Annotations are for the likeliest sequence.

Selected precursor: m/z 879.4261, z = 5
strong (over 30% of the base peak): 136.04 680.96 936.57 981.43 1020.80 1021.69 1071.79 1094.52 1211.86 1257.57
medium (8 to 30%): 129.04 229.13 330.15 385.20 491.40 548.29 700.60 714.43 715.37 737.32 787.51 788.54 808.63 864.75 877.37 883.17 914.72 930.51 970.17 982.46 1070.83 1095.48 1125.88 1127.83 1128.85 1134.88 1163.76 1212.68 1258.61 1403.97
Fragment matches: {"981.43": "b8", "136.04": "imm(Y)", "1257.57": "b10", "1211.86": "y22++", "1094.52": "b9", "936.57": "y26+++", "1071.79": "y19++", "1095.48": "b9 13C", "982.46": "b8 13C", "1258.61": "b10 13C", "330.15": "y3-NH3", "737.32": "b6", "787.51": "y7", "808.63": "y22+++", "1163.76": "y21++", "970.17": "y27+++", "129.04": "y1-H2O or a1", "491.40": "b8++", "788.54": "y7 13C"}
Candidate: RSDSYQEDIYPMTPGTEPALTPDEWLGGIN(deam)RDPVLMSLK [55%]; alternatively RSDSYQEDIYPMTPGTEPALTPDEWLGGINRDPVLMSLK selected as M+1 [5%]
Either deamidation, or the instrument picked a heavier isotope.
Precursor neutral mass: 4392.094 Da

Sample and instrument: The sample is from Mus musculus. Experimental condition: strain: TX1072 female embryonic stem cell line or derived clone; material: embryonic stem cell nuclear extract; extract: anti-FLAG immunoprecipitation, on-bead digest. Cleavage enzyme: trypsin. The measurements used Orbitrap Fusion as the mass spectrometer and HCD for fragmentation. Fragments were measured at unit resolution, so match them within 0.5 m/z.